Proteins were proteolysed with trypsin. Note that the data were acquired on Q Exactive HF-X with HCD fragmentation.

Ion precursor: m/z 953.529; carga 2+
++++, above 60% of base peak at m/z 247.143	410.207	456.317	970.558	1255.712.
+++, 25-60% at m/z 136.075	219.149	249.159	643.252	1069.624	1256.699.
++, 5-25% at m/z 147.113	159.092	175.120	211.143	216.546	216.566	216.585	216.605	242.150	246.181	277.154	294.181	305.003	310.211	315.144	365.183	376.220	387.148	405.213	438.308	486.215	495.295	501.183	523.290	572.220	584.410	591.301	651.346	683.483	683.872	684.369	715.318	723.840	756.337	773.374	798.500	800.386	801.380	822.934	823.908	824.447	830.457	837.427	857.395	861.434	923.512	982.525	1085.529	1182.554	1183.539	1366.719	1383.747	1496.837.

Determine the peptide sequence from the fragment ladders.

The uncharged mass of the precursor at m/z 953.529 (2+) is 1905.043 Da.

The y-ion series, read from the C-terminus, with a start of 19.018 (water plus a proton):
y1 147.113: +128.095 = K
y2 246.181: +99.068 = V
y4 456.317: +210.136 = a gap that may be L/I + P (this step gives no order)
y5 584.410: +128.093 = K
y6 683.483: +99.073 = V
y7 798.500: +115.017 = tentatively D
y9 970.558: +172.058 = a gap that may be D + G (this step gives no order)
y10 1069.624: +99.066 = V
y11 1255.712: +186.088 = W
y13 1496.837: +241.125 = a gap that may be L/I + Q (this step gives no order)
MH+ - last y ion: 409.21 = residues not identified by this step

Here is the b series, read from the N-terminus and starting from a proton (1.007):
b2 247.143: +246.136 = a gap that may be F + V (this step gives no order)
b3 410.207: +163.064 = Y
b4 523.290: +113.083 = L/I
b5 651.346: +128.056 = Q
b6 837.427: +186.081 = W

These steps get as far as (246.136 Da)YLQWV(172.058 Da)(115.017 Da)VK(210.136 Da)VK, leaving the gaps open. L = Leu or Ile.

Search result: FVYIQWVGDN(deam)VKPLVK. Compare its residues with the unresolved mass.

246.136: FV, 246.137 by calculation
172.058: GD, 172.048 by calculation
115.017: N(deam), 115.027 by calculation
210.136: PL, 210.137 by calculation
Its calculated mass is 1905.040 Da, and the precursor gives 1905.043.

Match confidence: secure, 99%
Fragment matches: y1 = 147.113 | y2 = 246.181 | y4 = 456.317 | y5 = 584.410 | y6 = 683.483 | y7 = 798.500 | y9 = 970.558 | y10 = 1069.624 | y11 = 1255.712 | y12 = 1383.747 | y13 = 1496.837 | y14^2+ = 830.457 | b2 = 247.143 | b3 = 410.207 | b4 = 523.290 | b5 = 651.346 | b6 = 837.427 | y4-H2O = 438.308 | y12-NH3 = 1366.719 | y12-NH3^2+ = 683.872 | a2 = 219.149 | a4 = 495.295 | internal PL = 211.143 | internal IQ = 242.150 | internal YI-CO = 249.159 | internal YI = 277.154 | internal PLV = 310.211 | internal QW = 315.144 | internal VYI = 376.220 | internal VGDN(deam) = 387.148 | internal YIQ = 405.213 | imm(Y) = 136.075 | imm(W) = 159.092 | y12-NH3^2+ isotope = 684.369